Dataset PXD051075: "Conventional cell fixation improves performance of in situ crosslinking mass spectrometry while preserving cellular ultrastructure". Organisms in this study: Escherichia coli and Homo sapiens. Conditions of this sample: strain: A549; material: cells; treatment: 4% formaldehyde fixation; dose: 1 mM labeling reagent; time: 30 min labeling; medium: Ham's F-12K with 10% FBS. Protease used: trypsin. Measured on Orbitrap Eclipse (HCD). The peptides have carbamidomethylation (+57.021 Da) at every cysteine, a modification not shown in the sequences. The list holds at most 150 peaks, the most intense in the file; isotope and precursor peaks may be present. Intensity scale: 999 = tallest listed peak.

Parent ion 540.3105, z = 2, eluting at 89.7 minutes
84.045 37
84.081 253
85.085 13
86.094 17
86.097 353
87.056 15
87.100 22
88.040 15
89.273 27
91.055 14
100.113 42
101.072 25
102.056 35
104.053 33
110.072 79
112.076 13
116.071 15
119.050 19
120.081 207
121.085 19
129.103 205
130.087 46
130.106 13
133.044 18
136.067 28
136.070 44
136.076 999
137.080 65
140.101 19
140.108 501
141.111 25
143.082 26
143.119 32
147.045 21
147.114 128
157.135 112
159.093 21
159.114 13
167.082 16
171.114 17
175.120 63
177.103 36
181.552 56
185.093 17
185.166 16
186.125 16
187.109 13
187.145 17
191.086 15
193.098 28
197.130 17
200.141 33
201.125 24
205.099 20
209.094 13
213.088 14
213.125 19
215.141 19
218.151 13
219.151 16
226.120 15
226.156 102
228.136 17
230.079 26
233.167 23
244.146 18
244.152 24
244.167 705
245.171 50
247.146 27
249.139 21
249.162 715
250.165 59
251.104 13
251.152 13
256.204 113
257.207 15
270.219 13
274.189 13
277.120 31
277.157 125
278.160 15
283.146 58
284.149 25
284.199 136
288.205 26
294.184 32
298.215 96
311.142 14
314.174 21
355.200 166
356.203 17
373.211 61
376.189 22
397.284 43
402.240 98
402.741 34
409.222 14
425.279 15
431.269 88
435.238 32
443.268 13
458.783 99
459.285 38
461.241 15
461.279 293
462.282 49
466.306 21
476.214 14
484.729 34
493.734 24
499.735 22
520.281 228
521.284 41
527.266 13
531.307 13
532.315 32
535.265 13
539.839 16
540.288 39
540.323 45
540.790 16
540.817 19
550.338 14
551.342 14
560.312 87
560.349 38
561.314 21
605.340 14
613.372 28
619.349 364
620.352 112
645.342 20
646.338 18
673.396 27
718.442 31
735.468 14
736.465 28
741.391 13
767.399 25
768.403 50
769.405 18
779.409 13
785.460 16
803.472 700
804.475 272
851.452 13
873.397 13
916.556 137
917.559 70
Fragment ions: 84.045 [immonium E-H2O], 84.081 [immonium K-NH3], 85.085 [immonium K-NH3 isotope], 86.097 [immonium L/I], 87.100 [immonium L/I isotope], 102.056 [immonium E], 120.081 [immonium F], 121.085 [immonium F isotope], 129.103 [y1-H2O], 130.087 [y1-NH3], 130.106 [y1-H2O isotope], 136.076 [immonium Y], 137.080 [immonium Y isotope], 147.114 [y1], 219.151 [internal-VF-CO], 226.156 [y2-H2O], 244.167 [y2], 245.171 [y2 isotope], 247.146 [internal-VF], 249.162 [a2], 250.165 [a2 isotope], 256.204 [internal-K[Propionyl]V-CO], 257.207 [internal-K[Propionyl]V-CO isotope], 270.219 [internal-LK[Propionyl]-CO], 277.120 [internal-FE], 277.157 [b2], 278.160 [b2 isotope], 284.199 [internal-K[Propionyl]V], 298.215 [internal-LK[Propionyl]], 355.200 [y3-H2O], 356.203 [y3-H2O isotope], 373.211 [y3], 376.189 [internal-VFE], 397.284 [internal-LK[Propionyl]V], 402.240 [y6 2+], 402.741 [y6 2+ isotope], 431.269 [internal-K[Propionyl]VF], 443.268 [b3-H2O], 458.783 [y7 2+], 459.285 [y7 2+ isotope], 461.279 [b3], 462.282 [b3 isotope], 520.281 [y4], 521.284 [y4 isotope], 531.307 [precursor-H2O 2+], 560.312 [internal-K[Propionyl]VFE], 560.349 [b4], 561.314 [internal-K[Propionyl]VFE isotope], 619.349 [y5], 620.352 [y5 isotope], 785.460 [y6-H2O], 803.472 [y6], 804.475 [y6 isotope], 916.556 [y7], 917.559 [y7 isotope]
Match: YLK[Propionyl]VFEPK
Confidence: fairly high, 90%
Modified residues: propionylation on K3; Monoisotopic mass: 1078.6063 Da; Precursor mass error: +0.2 ppm; Matched intensity: 74%; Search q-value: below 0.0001; Residues the ladder does not order: none